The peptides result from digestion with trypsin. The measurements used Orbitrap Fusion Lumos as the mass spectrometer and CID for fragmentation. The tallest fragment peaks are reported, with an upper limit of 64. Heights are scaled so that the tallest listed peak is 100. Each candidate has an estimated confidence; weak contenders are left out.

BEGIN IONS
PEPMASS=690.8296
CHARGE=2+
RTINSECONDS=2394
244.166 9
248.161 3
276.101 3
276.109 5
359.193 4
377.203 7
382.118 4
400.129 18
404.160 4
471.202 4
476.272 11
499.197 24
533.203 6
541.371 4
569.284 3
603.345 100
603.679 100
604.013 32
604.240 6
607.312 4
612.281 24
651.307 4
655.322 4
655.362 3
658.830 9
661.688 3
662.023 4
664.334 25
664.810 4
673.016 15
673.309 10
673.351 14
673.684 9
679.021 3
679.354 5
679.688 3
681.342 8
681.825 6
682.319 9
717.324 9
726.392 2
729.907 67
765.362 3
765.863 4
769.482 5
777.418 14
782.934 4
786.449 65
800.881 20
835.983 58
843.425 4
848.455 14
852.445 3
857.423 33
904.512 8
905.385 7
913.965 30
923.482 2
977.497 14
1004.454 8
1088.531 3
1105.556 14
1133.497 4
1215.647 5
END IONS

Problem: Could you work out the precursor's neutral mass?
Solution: Computed: 1379.645 Da. Method: (m/z − 1.00728) × 2.

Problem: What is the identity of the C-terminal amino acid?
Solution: Lysine, i.e. K.

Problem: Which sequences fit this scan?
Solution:
- M[Oxidation]QQEALGMVETK (confidence 99%)

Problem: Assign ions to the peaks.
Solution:
mz,ion
664.334,y6
1105.556,y10
777.418,y7
848.455,y8
977.497,y9
476.272,y4
682.319,precursor-NH3^2
658.830,precursor-CH4SO^2
717.324,b6
1004.454,b9
905.385,b8
377.203,y3
533.203,b4
604.240,b5
681.825,precursor-H2O^2
359.193,y3-H2O
1133.497,b10
404.160,b3
607.312,y5
276.101,b2
1088.531,y10-NH3
248.161,y2

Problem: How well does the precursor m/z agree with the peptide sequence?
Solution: m/z (calc) = 690.8285; error = +1.6 ppm.

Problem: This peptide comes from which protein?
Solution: Bacterial microcompartment shell protein PduA (pduA, P0A1C7, Salmonella typhimurium), residues 1 to 12 (shared; other genes: 3).